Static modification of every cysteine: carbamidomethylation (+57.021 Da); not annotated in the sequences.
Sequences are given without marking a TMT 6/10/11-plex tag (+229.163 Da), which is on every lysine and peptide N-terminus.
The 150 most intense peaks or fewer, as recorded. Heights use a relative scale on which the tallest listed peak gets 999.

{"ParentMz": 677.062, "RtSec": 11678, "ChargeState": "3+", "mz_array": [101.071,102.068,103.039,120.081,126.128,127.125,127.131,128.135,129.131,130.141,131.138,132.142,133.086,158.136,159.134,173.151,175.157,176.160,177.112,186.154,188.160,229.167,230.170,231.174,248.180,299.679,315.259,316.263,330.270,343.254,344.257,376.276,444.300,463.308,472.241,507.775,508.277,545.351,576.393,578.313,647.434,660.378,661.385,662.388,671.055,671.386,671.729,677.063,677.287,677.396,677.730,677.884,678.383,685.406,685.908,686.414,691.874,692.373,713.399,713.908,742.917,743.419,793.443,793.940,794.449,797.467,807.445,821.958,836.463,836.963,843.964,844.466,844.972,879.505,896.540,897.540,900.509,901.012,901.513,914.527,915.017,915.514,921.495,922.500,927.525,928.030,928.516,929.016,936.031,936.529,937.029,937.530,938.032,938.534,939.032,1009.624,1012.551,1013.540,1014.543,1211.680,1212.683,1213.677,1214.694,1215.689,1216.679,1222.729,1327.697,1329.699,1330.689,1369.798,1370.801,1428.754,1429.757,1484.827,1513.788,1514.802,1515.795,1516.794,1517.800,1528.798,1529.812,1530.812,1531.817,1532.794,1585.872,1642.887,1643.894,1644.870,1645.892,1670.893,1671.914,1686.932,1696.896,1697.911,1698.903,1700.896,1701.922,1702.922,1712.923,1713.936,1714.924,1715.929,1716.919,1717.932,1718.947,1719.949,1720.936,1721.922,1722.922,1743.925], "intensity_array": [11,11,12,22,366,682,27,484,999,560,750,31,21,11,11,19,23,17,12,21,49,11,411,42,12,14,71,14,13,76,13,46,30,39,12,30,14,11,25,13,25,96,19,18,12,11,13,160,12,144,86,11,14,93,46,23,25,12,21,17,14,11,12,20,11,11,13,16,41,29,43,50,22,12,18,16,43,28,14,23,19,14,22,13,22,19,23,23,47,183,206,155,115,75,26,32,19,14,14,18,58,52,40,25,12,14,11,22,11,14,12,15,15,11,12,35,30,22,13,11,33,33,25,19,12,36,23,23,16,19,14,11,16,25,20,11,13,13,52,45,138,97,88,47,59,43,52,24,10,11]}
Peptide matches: no confident match
Measured neutral mass: 2028.164 Da

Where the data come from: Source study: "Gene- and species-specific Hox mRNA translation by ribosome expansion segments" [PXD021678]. Organism: Mus musculus. 4xS1m aptamer RNA affinity pulldown from cryomilled lysates, RNase A elution, reduction/alkylation, trypsin digestion, C18 desalting, TMT 6plex labelling; nano-UPLC C18 180 min gradient, Orbitrap Elite data-dependent top-15 HCD. Sample details: strain: C3H/10T1/2; material: cell lysate; extract: 4xS1m aptamer RNA pulldown, RNase A eluate. Digest: trypsin. Note that the data were acquired on LTQ Orbitrap Elite with HCD fragmentation.